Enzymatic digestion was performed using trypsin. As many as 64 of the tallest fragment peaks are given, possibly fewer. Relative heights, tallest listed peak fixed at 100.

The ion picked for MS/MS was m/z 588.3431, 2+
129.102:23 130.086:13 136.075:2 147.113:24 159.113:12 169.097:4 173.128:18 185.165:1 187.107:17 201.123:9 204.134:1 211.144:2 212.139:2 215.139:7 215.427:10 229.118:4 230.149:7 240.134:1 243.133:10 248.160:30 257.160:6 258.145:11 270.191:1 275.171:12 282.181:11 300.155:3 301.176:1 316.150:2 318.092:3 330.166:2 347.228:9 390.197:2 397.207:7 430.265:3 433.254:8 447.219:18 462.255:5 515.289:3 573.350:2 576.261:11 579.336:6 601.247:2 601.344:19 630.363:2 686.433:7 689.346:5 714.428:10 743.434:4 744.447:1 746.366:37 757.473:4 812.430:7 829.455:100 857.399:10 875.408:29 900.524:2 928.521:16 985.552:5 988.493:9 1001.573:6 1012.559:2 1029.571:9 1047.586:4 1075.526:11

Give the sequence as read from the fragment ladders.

Precursor: m/z 588.3431; charge: 2+; neutral mass: 1174.672 Da.

y-ion series, C-terminus onward, starting at 19.018 (water plus a proton):
y1 147.113: +128.095 = K
y2 248.160: +101.047 = T
y3 347.228: +99.068 = V
y4 462.255: +115.027 = D
y(n) 743.434: +281.179 = a stretch that the mass alone does not identify
From the final y ion to the whole peptide (MH+): 432.24 = a stretch that the mass alone does not identify

From a start of one proton (1.007), the b ions read from the N-terminal end:
b2 270.191: +269.184 = maybe L/I + R; order not shown
b3 433.254: +163.063 = Y
b5 601.344: +168.090 = maybe A + P; order not shown
b6 714.428: +113.084 = L/I
b7 829.455: +115.027 = D
b8 928.521: +99.066 = V
b9 1029.571: +101.050 = T
Last b ion to MH+ minus water: 128.10 = K

Putting the steps together: [gap 269.184]Y[gap 168.090]LDVTK. This is not a full sequence. I and L are not distinguished.

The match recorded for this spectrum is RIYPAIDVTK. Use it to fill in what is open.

269.184 Da is RI, whose residues add up to 269.185.
168.090 Da is PA, whose residues add up to 168.090.
Total: 1174.671 Da calculated, 1174.672 Da from the precursor.

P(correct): 99%
Peaks accounted for: {"b7+": 829.455, "y2+": 248.160, "y1+": 147.113, "y1-H2O+": 129.102, "b5+": 601.344, "VT-CO internal": 173.128, "b8+": 928.521, "y1-NH3+": 130.086, "PAI internal": 282.181, "b6+": 714.428, "b9+": 1029.571, "y3+": 347.228, "VT internal": 201.123, "b3+": 433.254, "y2-H2O+": 230.149, "b7-NH3+": 812.430, "PAID internal": 397.207, "a6+": 686.433, "precursor-H2O++": 579.336, "y9-H2O+": 1001.573, "y4+": 462.255, "PA internal": 169.097, "ID internal": 229.118, "y7+": 743.434, "b9++": 515.289, "AID internal": 300.155, "imm(Y)": 136.075, "a5+": 573.350, "a8+": 900.524, "DVT internal": 316.150, "b5++": 301.176, "b2+": 270.191}